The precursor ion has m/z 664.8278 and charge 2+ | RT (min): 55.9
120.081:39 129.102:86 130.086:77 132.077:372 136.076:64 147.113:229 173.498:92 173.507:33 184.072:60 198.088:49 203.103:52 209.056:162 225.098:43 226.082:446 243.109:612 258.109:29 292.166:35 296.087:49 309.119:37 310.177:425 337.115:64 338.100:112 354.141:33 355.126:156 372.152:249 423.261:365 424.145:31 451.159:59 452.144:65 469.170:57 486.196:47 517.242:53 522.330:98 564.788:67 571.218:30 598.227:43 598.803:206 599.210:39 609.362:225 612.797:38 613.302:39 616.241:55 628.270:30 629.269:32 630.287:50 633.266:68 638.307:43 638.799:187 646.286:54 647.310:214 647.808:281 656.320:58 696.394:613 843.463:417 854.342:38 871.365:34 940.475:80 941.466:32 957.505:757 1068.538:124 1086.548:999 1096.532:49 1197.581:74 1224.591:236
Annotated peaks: 147.11 [y1 +K], 310.18 [y2 +Y], 423.26 [y3 +L], 522.33 [y4 +V], 609.36 [y5 +S], 696.39 [y6 +S], 843.46 [y7 +F], 957.51 [y8 +N], 1086.55 [y9 +E], 243.11 [b2 +NQ], 372.15 [b3 +E], 486.20 [b4 +N], 633.27 [b5 +F], 129.10 [y1-H2O], 130.09 [y1-NH3], 292.17 [y2-H2O], 940.48 [y8-NH3], 1068.54 [y9-H2O], 1197.58 [y10-NH3], 598.80 [y10-H2O++], 225.10 [b2-H2O], 226.08 [b2-NH3], 354.14 [b3-H2O], 355.13 [b3-NH3], 469.17 [b4-NH3], 616.24 [b5-NH3], 656.32 [prec-NH3++], 258.11 [internal QE], 120.08 [imm(F)], 136.08 [imm(Y)]
Proposed peptide: NQENFSSVLYK, probability 0.50 / NQENFSSVIYK, probability 0.50
Mass alone cannot separate the I and L versions.
Precursor neutral mass: 1327.641 Da

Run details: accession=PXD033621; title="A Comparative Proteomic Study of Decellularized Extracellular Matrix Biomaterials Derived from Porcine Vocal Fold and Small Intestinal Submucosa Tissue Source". Organism(s): Sus scrofa. Conditions of this sample: material: vocal fold; treatment: native (not decellularized). Protein cleavage by trypsin. Data were collected on Orbitrap Fusion.